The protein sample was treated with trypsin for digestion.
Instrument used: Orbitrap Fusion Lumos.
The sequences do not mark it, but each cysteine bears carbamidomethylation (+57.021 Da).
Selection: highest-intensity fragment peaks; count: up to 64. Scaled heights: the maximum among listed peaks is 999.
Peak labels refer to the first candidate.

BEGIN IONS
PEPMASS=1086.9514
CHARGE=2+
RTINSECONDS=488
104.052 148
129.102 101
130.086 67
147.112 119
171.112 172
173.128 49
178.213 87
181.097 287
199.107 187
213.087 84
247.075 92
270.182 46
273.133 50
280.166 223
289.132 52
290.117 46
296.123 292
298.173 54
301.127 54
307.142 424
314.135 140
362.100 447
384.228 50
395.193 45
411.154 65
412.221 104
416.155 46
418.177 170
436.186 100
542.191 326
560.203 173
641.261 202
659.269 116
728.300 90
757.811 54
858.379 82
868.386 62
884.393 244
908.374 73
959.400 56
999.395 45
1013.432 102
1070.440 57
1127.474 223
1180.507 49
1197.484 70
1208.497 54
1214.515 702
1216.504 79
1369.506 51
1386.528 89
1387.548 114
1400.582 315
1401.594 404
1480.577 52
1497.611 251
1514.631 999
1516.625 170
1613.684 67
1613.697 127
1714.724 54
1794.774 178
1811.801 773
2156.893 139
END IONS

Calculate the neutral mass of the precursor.
2171.888 Da, i.e. (m/z − 1.00728) × 2.

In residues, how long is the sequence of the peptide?
17 amino acid residues.

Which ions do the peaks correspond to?
104.052 immonium M, 129.102 y1-H2O, 130.086 y1-NH3, 147.112 y1, 171.112 int PT-CO, 181.097 int PT-H2O, 199.107 int PT, 213.087 int DP, 247.075 b2, 273.133 int NW-CO, 280.166 int PTV-H2O, 289.132 y2-H2O, 290.117 y2-NH3, 296.123 int DPT-H2O, 298.173 int PTV, 301.127 int NW, 307.142 y2, 314.135 int DPT, 362.100 b3, 412.221 int PTVN, 418.177 y3-H2O, 436.186 y3, 542.191 b5-H2O, 560.203 b5, 641.261 b6-H2O, 659.269 b6, 728.300 y5, 757.811 y11(2+), 884.393 y6, 959.400 b8, 1013.432 y7, 1127.474 y8, 1197.484 y9-NH3, 1214.515 y9, 1400.582 y10, 1401.594 y10+i, 1497.611 y11-NH3, 1514.631 y11, 1613.697 y12, 1714.724 y13, 1794.774 y14-NH3, 1811.801 y14

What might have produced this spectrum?
1) MDDPTVNWSNERYEECK, probability 99%

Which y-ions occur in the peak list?
y1, y2, y3, y5, y6, y7, y8, y9, y10, y11, y12, y13 and y14.